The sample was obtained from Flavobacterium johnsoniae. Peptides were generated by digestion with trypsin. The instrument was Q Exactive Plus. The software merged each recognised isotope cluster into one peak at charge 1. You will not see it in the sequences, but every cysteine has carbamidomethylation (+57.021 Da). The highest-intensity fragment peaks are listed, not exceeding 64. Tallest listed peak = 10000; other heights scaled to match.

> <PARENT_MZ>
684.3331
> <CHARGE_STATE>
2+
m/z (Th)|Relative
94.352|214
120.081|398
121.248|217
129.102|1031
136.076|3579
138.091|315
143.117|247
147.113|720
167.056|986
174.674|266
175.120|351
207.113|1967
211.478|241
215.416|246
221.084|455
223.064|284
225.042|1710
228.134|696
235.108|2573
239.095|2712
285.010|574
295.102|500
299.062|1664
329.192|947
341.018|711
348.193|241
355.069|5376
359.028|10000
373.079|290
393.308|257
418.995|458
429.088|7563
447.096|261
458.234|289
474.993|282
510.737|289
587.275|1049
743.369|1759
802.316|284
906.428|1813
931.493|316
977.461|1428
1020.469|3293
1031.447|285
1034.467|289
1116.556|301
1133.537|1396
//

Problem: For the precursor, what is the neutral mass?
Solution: By the relation M = (m/z − 1.00728) × 2, M is 1366.652 Da.

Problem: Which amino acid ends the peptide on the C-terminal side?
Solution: Arginine (R).

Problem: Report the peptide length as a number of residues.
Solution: Residues: 11.

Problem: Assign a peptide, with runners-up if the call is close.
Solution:
- YALNYK[+27.9949]EEGPR: 0.90

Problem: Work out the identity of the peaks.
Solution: immonium Y = 136.08, y8 = 1020.47, b2 = 235.11, a2 = 207.11, y7 = 906.43, y6 = 743.37, y9 = 1133.54, y5 = 587.28, y3 = 329.19, y1 = 175.12, y8 2+ = 510.74, y4 = 458.23, b3 = 348.19